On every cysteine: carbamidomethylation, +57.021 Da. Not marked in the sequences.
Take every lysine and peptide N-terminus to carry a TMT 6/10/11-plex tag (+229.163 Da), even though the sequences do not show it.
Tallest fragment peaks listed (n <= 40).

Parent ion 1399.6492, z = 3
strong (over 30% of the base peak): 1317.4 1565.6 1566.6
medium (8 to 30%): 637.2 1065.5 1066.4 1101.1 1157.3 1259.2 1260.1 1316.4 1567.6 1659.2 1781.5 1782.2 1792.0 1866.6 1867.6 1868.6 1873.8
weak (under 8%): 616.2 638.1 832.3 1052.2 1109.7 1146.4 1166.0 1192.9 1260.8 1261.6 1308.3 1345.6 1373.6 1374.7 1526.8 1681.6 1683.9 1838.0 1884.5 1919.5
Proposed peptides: {"MAAISESNINLCGSHCGVSIGEDGPSQMALEDLAMFR": 0.90}
Molecular formula: C171[13C]4H283N48[15N]O60S5 | Matched intensity: 46% | Bonds covered: 12 of 36 | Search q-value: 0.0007 | Protein match: Transketolase (Tkt, P40142) | Species: Mus musculus
Explained peaks:
ion	m/z
b28(2+)	1566.6
y14	1565.6
b23(2+)	1316.4
b18(2+)	1066.4
y17	1866.6
y17 13C	1867.6
b20-H2O(2+) or b20-NH3(2+)	1157.3
b22(2+)	1259.2
y5	637.2
y9	1065.5
b30(2+)	1659.2
b4	616.2
b19(2+)	1109.7
b6	832.3
b9	1146.4
b11	1373.6
b20(2+)	1166.0
b11 13C	1374.7

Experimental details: organism=Mus musculus. Proteolysis was carried out with trypsin. How were the ions fragmented? By CID. Fragments were measured at unit resolution, so match them within 0.5 m/z.